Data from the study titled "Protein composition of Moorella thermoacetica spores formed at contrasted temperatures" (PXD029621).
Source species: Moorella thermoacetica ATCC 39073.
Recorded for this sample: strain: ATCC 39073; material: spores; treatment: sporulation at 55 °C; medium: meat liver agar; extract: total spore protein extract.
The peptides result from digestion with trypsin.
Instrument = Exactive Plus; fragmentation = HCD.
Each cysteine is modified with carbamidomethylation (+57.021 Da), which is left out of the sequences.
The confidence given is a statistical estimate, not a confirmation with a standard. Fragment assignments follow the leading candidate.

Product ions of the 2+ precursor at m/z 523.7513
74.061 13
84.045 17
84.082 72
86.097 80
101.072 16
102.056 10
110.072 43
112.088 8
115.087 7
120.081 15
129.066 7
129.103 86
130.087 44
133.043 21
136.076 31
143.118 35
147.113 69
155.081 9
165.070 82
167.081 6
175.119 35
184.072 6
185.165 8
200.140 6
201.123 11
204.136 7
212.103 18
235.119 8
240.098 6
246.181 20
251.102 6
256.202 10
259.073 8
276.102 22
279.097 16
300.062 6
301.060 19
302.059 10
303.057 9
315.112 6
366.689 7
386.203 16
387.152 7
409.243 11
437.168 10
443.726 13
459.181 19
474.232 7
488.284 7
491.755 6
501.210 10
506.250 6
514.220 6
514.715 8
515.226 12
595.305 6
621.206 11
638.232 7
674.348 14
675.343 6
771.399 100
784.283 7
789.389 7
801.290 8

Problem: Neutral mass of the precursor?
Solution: 1045.488 Da, calculated as (m/z − 1.00728) × 2.

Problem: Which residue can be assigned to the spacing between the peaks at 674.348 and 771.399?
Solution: The distance between the peaks is 97.051, which fits the residue mass of proline (P), 97.053.

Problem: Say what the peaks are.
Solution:
175.12: y1
488.28: y4
674.35: y6
771.40: y7
386.20: y7(2+)
276.10: b2
212.10: b2-CH4SO
259.07: b2-NH3
491.76: prec-CH4SO(2+)
84.05: E-H2O immonium
86.10: L/I immonium
101.07: Q immonium
102.06: E immonium
112.09: R-NH3 immonium

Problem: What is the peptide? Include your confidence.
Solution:
1. M[Oxidation]QPGEELAR, probability 99%

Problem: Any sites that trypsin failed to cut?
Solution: Zero.

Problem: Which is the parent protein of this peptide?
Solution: Uncharacterized protein (Moth_2244, Q2RGA8), residues 138 to 146; it is shared, with other genes numbering 1.